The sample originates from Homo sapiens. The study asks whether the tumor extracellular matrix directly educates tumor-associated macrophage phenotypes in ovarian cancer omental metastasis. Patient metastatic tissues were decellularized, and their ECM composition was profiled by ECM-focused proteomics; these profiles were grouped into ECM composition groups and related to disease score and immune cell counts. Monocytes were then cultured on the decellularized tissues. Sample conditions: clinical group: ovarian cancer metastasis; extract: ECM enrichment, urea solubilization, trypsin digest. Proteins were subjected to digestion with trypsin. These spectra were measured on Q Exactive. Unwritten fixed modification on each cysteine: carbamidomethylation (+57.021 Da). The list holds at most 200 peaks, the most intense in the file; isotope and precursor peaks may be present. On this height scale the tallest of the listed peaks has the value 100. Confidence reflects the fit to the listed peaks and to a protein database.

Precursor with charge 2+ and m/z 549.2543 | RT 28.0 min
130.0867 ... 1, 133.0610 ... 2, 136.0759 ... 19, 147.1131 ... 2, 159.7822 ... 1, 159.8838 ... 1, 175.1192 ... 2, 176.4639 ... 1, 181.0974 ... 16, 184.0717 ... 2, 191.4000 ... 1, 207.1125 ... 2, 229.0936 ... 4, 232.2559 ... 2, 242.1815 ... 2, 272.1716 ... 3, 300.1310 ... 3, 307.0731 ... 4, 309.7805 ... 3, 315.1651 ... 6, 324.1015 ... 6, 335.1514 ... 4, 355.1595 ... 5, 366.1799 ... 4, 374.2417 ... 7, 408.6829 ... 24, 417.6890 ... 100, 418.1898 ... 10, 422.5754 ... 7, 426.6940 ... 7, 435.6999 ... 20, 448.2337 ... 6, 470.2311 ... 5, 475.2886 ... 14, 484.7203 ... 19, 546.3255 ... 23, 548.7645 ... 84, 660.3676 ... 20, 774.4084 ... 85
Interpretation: YCNNATNLK
Conf.: firm
Competing matches: -
Modified residues: only the fixed ones
Molecular formula: C45H72N14O16S
Calculated monoisotopic mass: 1096.4971 Da
Precursor mass error: -2.8 ppm
Explained intensity: 35%
Bond coverage: 6 of 8
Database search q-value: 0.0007
From protein: NADPH oxidase 2 (CYBB, P04839)
Residues the ladder does not order: Y1-C2, N7-L8
Annotation: [(774.4084, "y7"), (546.3255, "y5"), (660.3676, "y6"), (136.0759, "imm Y"), (475.2886, "y4"), (374.2417, "y3"), (324.1015, "b2"), (229.0936, "internal NN"), (300.1310, "internal NNA"), (147.1131, "y1"), (130.0867, "y1-NH3")]